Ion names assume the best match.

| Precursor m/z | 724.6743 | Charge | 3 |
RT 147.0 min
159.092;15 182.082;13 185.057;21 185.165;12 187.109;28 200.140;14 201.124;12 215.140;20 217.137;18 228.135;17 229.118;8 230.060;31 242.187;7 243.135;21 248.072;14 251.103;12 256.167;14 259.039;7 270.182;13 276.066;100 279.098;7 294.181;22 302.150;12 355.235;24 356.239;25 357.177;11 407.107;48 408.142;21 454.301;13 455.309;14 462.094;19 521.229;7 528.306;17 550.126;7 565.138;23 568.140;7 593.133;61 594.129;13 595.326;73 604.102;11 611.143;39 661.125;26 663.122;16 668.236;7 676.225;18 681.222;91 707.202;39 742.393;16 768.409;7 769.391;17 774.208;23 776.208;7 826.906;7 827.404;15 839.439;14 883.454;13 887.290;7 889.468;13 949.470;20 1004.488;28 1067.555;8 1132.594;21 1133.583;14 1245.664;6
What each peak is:
* 294.18 = y2 +FK
* 595.33 = y5 +PGF
* 742.39 = y6 +F
* 889.47 = y7 +F
* 1004.49 = y8 +D
* 1132.59 = y9 +K
* 1245.66 = y10 +I
* 769.39 = y12(2+) +YE
* 826.91 = y13(2+) +D
* 883.45 = y14(2+) +I
* 276.07 = b2 +C(+57.02)D
* 407.11 = b3 +M
* 248.07 = a2
* 302.15 = internal FPG
* 408.14 = internal DYE
* 521.23 = internal IDYE
Sequence: C(+57.02)DMIDYEIKDFFPGFFK
P(correct): 0.99
PTMs: carbamidomethylation on C1
Calculated mass: 2170.9744 Da
Share of listed intensity explained: 32%
Backbone bonds with an ion: 11 of 16
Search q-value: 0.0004
Protein: glutathione transferase (NEMVEDRAFT_v1g226731, A7S182)
Order not fixed by the main ion series: C1-D2, Y6-E7, P13-F15, F16-K17

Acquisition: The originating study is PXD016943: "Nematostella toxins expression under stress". Organism of origin: Nematostella vectensis. Three female polyps per tube frozen in liquid nitrogen, lysed in 8 M urea/400 mM ammonium bicarbonate, centrifuged, BCA assay; 10 µg protein analysed by LC-MS/MS on Q Exactive Plus, label-free quantification, technical triplicates. Sample conditions: material: whole polyps (3 females pooled); strain: North Carolina population; treatment: control (20 °C, normal conditions). The protease here was trypsin. Fragmentation was carried out by HCD.